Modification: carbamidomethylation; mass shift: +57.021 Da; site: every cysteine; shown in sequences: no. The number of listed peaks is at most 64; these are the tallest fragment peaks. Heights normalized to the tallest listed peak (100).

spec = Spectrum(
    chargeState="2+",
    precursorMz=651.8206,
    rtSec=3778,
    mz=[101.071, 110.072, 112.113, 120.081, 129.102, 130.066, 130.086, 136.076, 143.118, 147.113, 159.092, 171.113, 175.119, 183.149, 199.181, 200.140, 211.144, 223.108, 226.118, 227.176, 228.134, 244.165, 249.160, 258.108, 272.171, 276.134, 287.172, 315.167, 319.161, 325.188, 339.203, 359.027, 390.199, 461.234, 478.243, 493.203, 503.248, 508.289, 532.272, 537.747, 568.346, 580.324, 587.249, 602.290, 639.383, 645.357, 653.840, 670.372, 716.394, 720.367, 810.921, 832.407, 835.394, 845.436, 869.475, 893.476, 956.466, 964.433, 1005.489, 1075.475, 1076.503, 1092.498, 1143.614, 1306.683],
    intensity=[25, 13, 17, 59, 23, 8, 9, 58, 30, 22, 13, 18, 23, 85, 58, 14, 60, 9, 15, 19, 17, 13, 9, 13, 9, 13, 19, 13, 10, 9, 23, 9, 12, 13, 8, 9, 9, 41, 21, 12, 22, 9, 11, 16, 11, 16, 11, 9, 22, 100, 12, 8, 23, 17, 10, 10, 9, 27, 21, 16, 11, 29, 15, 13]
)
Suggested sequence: (+26)-LAQEDPDYGLR, 85%
Modifications: an acetaldehyde adduct on the N-terminus; Calculated monoisotopic mass: 1301.6252 Da; Error: +1.1 ppm; Backbone bonds with an ion: 6 of 10; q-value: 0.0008; Protein: Catalase (Cat, P24270); Protein's organism: Mus musculus; Residues the ladder does not order: L1-A2, P6-D7, Y8-L10
Interpreted peaks: 101.071 (imm Q), 112.113 (a1), 136.076 (imm Y), 175.119 (y1), 183.149 (a2), 211.144 (b2), 339.203 (b3), 508.289 (y4), 537.747 (y9-H2O++), 720.367 (y6), 835.394 (y7), 964.433 (y8), 1075.475 (y9-NH3), 1092.498 (y9)

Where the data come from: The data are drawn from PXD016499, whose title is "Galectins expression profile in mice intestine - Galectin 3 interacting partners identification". The biological source of the sample is Mus musculus. Conditions of this sample: strain: C57BL/6; material: jejunum enterocytes. Digested with trypsin. Precursors were fragmented using HCD.